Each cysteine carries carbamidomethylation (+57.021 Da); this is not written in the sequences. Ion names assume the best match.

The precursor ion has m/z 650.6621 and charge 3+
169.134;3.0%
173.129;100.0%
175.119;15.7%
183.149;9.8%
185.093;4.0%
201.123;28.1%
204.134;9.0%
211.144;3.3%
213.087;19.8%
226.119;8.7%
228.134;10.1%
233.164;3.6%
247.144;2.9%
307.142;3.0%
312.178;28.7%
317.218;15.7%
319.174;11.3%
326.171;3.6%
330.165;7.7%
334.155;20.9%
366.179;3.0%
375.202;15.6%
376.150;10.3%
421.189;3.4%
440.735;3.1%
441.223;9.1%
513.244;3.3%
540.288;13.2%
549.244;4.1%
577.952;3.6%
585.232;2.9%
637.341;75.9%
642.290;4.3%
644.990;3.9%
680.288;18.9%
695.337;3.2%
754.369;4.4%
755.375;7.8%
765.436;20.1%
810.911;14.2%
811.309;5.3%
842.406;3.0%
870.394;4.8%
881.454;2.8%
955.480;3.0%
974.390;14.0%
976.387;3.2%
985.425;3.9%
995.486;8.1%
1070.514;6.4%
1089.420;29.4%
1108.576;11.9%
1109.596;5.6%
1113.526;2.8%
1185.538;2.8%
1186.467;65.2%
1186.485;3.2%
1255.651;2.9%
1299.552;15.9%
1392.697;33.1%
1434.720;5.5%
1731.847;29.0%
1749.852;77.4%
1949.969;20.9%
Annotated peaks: 173.129: a2; 175.119: y1; 201.123: b2; 312.178: y2; 319.174: y5++; 326.171: int PVE; 330.165: b3; 366.179: int LDH; 440.735: y7++; 441.223: y3; 513.244: int LDHF; 540.288: y4; 637.341: y5; 644.990: parent-NH3+++; 695.337: b6; 754.369: y12++; 755.375: b13++; 765.436: y6; 810.911: y13++; 842.406: b7; 955.480: b8; 995.486: y8; 1070.514: b9; 1108.576: y9; 1185.538: b10; 1255.651: y10; 1392.697: y11; 1731.847: y14-H2O; 1749.852: y14; 1949.969: parent
Match: TVELDHFLDDKPVEHR
Match probability: 0.99
Molecular formula: C86H132N24O28; Matched intensity: 62%; Backbone bonds with an ion: 14 of 15; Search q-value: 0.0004; Source protein: Gelsolin-like domain-containing protein (NEMVEDRAFT_v1g98719, A7RZ87); Protein positions: 117-132; Protein's organism: Nematostella vectensis; Order taken from the database: T1-V2

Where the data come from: Sample from Nematostella vectensis. Proteins were cut into peptides with trypsin. Note that the instrument was Q Exactive. The software merged each recognised isotope cluster into one peak at charge 1.